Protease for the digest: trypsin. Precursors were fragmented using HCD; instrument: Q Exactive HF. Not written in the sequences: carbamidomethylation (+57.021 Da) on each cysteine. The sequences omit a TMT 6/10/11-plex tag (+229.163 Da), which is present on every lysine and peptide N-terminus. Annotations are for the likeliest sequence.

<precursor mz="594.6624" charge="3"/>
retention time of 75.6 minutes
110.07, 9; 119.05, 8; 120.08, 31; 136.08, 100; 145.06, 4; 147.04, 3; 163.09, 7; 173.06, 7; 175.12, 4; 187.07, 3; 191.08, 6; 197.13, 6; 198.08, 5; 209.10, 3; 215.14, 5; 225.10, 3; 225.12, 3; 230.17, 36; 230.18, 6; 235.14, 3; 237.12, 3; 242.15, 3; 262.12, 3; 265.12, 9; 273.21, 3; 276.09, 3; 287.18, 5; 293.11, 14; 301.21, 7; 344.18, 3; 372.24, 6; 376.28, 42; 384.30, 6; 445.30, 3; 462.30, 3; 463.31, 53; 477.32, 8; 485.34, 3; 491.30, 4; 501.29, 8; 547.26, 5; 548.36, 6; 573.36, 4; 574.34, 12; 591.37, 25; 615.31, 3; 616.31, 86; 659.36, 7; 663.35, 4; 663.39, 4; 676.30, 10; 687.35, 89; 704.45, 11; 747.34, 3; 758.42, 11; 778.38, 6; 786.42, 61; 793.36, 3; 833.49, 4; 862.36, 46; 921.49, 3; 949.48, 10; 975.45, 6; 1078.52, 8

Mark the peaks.
376.28 = y1, 463.31 = y2, 591.37 = y3, 704.45 = y4, 833.49 = y5, 301.21 = b1, 372.24 = b2, 501.29 = b3, 616.31 = b4, 687.35 = b5, 786.42 = b6, 949.48 = b7, 1078.52 = b8, 445.30 = y2-H2O, 573.36 = y3-H2O, 574.34 = y3-NH3, 287.18 = y3-H2O++, 273.21 = a1, 659.36 = a5, 758.42 = a6, 921.49 = a7, 187.07 = DA internal, 242.15 = LQ internal, 265.12 = YE-CO internal, 293.11 = YE internal, 136.08 = Y immonium, 230.17 = whole tag

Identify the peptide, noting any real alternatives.
AAEDAVYELQSK (high, 99%)

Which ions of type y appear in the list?
y1, y2, y3, y4 and y5.

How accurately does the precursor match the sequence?
Calculated m/z 594.6610 implies an error of +2.3 ppm.